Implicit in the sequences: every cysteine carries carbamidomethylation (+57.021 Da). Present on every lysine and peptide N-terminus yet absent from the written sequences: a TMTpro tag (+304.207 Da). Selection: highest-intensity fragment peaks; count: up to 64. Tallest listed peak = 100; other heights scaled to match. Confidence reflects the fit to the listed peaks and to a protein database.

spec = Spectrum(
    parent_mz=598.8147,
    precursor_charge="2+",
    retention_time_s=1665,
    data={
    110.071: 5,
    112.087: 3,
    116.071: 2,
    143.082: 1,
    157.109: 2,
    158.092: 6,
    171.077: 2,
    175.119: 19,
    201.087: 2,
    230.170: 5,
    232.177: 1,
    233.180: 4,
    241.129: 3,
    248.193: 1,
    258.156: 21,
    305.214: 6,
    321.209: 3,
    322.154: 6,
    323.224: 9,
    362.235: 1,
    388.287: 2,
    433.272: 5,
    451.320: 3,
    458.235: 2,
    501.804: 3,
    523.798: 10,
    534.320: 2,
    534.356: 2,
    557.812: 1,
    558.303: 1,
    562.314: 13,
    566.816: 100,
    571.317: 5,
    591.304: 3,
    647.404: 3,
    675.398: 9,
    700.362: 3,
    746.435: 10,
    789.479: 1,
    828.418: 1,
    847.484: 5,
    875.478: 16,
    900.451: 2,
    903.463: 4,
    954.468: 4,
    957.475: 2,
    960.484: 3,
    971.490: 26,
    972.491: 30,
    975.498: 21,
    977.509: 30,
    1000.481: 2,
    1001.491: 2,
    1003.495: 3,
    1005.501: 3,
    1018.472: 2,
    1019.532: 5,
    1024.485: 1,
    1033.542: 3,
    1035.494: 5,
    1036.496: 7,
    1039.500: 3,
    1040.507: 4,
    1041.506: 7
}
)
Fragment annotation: 175.12 y1 +R, 322.15 y2 +M(+15.99), 433.27 b1 +Q, 562.31 b2 +E, 675.40 b3 +I, 746.44 b4 +A, 875.48 b5 +E, 157.11 y1-H2O, 158.09 y1-NH3, 258.16 y2-CH4SO, 458.24 y4-CH4SO, 571.32 y5-CH4SO, 700.36 y6-CH4SO, 534.32 a2, 647.40 a3, 847.48 a5, 566.82 parent-CH4SO^2, 112.09 Imm-R-NH3, 305.21 cleaved tag
Shortlist:
1. QEIAEM(+15.99)R [0.99]
Modifications: oxidation on M6 | Error: -3.6 ppm | Matched intensity: 50% | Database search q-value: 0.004 | Protein: Neutrophil cytosol factor 4 (NCF4, Q15080)

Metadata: Sample source (organism): Homo sapiens. Protease used: trypsin. MS instrument: Orbitrap Exploris 480 | fragmentation: HCD.